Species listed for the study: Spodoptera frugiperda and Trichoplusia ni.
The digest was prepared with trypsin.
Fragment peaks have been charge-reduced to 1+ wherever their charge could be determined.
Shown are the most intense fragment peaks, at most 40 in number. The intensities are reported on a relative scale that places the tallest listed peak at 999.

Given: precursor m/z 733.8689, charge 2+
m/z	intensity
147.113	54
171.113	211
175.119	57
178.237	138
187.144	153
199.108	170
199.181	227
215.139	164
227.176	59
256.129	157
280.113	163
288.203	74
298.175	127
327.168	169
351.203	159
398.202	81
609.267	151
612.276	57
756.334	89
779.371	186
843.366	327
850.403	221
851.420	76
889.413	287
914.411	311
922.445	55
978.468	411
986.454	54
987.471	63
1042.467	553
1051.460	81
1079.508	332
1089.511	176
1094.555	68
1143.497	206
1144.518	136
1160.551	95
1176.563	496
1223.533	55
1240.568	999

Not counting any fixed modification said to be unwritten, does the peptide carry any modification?
Yes, this peptide carries oxidation on M13.

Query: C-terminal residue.
Arginine, R.

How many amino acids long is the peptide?
It has 14 residues.

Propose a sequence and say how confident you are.
ILPTGAASFSEAM[Oxidation]R (99%)

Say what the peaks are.
* 1240.568 = y12
* 1042.467 = y10
* 1176.563 = y12-CH4SO
* 978.468 = y10-CH4SO
* 1079.508 = y11-CH4SO
* 843.366 = y7
* 914.411 = y8
* 199.181 = a2
* 850.403 = y8-CH4SO
* 171.113 = internal PT-CO
* 779.371 = y7-CH4SO
* 199.108 = internal PT
* 327.168 = internal PTGA
* 256.129 = internal PTG
* 609.267 = y5
* 756.334 = y6
* 398.202 = internal PTGAA
* 227.176 = b2
* 175.119 = y1
* 612.276 = y12-NH3(2+)
* 1223.533 = y12-NH3

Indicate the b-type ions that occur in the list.
b2.

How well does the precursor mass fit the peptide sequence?
The computed m/z is 733.8690; the error is therefore -0.2 ppm.